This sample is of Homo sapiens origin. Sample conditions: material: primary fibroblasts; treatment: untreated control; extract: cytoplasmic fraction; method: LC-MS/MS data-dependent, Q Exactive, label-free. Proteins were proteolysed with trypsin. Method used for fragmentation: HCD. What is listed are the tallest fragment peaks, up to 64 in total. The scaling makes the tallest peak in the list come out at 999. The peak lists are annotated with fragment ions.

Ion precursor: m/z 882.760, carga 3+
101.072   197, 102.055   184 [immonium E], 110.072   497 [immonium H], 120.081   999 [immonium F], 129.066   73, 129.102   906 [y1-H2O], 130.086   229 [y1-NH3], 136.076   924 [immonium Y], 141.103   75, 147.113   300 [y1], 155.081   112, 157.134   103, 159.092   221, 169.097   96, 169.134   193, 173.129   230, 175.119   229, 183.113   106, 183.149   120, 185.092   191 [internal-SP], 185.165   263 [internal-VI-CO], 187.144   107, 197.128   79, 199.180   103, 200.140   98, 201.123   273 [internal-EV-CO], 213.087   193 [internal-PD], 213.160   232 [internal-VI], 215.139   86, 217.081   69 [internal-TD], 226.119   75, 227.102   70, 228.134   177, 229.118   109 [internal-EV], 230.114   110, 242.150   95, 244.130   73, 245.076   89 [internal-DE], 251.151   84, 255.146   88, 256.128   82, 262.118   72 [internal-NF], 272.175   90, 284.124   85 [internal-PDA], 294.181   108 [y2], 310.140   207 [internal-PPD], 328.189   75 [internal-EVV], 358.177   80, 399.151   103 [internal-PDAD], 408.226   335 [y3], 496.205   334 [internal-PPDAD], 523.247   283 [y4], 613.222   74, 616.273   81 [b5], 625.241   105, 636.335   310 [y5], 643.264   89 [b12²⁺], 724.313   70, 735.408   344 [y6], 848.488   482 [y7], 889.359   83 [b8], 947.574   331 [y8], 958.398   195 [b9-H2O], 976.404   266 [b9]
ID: IYSHDGTDSPPDADEVVIVLN[Deamidated]NFK (95%) or IYSHDGTDSPPDADEVVIVLNN[Deamidated]FK (5%)
Positional isomers that this scan does not fully resolve.
Modified residues: deamidation on N21 | Intensity explained: 73% | Cleavages seen: 12 of 23 | Protein match: UDP-glucose:glycoprotein glucosyltransferase 1 (UGGT1, Q9NYU2) | Organism: Homo sapiens | Measured neutral mass: 2645.258 Da | Order not fixed by the main ion series: I1-D5, G6-D8, P10-D12, A13-V16